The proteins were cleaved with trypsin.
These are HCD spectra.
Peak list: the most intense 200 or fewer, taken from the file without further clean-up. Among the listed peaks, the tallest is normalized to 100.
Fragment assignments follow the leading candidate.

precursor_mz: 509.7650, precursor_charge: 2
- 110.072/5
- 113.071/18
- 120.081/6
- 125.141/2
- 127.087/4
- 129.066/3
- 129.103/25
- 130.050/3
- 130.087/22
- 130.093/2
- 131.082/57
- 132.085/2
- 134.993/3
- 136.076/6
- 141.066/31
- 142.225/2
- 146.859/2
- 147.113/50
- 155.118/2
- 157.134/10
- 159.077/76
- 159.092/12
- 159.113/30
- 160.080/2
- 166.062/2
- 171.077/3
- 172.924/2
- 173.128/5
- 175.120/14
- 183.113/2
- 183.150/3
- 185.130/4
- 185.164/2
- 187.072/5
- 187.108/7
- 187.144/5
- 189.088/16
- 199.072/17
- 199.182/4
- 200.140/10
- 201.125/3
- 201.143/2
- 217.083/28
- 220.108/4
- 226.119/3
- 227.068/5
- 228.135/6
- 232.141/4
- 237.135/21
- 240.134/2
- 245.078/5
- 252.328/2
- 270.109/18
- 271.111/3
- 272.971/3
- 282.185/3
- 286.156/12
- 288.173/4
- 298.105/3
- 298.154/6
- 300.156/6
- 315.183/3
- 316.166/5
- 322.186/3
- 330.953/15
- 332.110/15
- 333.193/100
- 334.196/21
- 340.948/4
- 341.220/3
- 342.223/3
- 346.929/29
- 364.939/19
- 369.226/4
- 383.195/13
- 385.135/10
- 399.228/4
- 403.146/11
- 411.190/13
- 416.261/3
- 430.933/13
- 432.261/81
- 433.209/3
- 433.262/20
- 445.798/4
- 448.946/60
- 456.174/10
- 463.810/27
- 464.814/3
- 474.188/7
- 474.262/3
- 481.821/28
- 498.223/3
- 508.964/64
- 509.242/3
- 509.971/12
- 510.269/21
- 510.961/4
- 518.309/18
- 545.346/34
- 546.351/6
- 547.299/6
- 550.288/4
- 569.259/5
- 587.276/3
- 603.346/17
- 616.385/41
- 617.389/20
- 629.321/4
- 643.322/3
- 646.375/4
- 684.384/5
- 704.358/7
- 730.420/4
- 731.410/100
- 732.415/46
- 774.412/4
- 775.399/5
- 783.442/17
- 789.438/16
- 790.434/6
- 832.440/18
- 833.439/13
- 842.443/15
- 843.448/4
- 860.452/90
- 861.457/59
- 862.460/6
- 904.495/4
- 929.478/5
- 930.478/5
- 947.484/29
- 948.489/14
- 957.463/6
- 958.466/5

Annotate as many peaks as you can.
y(1)+ +K 147.113 | y(2)+ +W 333.193 | y(3)+ +V 432.261 | y(4)+ +I 545.346 | y(5)+ +A 616.385 | y(6)+ +N[Deamidated] 731.410 | y(7)+ +E 860.452 | y(8)+ +S 947.484 | b(2)+ +AS 159.077 | b(4)+ +EN[Deamidated] 403.146 | b(5)+ +A 474.188 | y(1)-H2O+ 129.103 | y(1)-NH3+ 130.087 | y(2)-H2O+ 315.183 | y(2)-NH3+ 316.166 | y(7)-H2O+ 842.443 | y(8)-H2O+ 929.478 | b(2)-H2O+ 141.066 | b(3)-H2O+ 270.109 | b(4)-H2O+ 385.135 | b(5)-H2O+ 456.174 | b(6)-H2O+ 569.259 | a(2)+ 131.082 | internal-AI-CO 157.134 | internal-AI 185.130 | internal-N[Deamidated]A 187.072 | internal-SE-CO 189.088 | internal-SE-H2O 199.072 | internal-SE 217.083 | internal-EN[Deamidated]-H2O 227.068 | internal-EN[Deamidated] 245.078 | internal-VW 286.156 | internal-N[Deamidated]AI 300.156 | internal-SEN[Deamidated] 332.110 | imm. W 159.092 | a(2)+ M+1 132.085 | b(2)+ M+1 160.080 | b(3)-H2O+ M+1 271.111 | y(2)+ M+1 334.196 | y(3)+ M+1 433.262 | y(4)+ M+1 546.351 | y(5)+ M+1 617.389 | y(6)+ M+1 732.415 | y(7)-H2O+ M+1 843.448 | y(7)+ M+1 861.457 | y(7)+ M+2 862.460 | y(8)-H2O+ M+1 930.478 | y(8)+ M+1 948.489

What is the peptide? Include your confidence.
ASEN[Deamidated]AIVWK (secure)

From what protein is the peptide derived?
AP-2 complex subunit mu (AP2M1, Q96CW1), residues 346 to 354.

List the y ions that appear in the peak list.
y1, y2, y3, y4, y5, y6, y7 and y8.

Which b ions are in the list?
b2, b4 and b5.

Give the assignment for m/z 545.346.
m/z 545.346 is assigned as y(4)+, that is, the last 4 residues (IVWK), charge 1+.